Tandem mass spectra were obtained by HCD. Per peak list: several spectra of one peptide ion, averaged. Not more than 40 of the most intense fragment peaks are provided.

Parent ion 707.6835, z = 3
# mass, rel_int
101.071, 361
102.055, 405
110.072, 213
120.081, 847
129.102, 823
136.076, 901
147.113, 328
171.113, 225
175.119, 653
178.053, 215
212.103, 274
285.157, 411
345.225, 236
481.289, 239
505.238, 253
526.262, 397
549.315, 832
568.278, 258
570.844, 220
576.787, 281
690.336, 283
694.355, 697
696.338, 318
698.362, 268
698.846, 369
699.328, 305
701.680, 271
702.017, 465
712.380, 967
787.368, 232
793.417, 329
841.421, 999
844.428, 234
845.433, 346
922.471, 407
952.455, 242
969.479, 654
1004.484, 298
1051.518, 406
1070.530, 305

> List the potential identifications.
PNLRPETNETQEYGFGLR
Probability: 99%

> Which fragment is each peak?
175.12: y1; 345.23: y3; 549.32: y5; 712.38: y6; 841.42: y7; 969.48: y8; 1070.53: y9; 212.10: b2; 481.29: b4; 922.47: b8; 1051.52: b9; 526.26: b9^2; 576.79: b10^2; 952.46: y8-NH3; 699.33: y12-NH3^2; 568.28: b10-NH3^2; 696.34: b12-H2O^2; 701.68: parent-H2O^3; 171.11: internal-GL; 101.07: imm. Q; 102.06: imm. E; 120.08: imm. F; 136.08: imm. Y; 702.02: parent-H2O^3 isotope

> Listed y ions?
y1, y3, y5, y6, y7, y8 and y9.

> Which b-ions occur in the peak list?
b2, b4, b8, b9 and b10.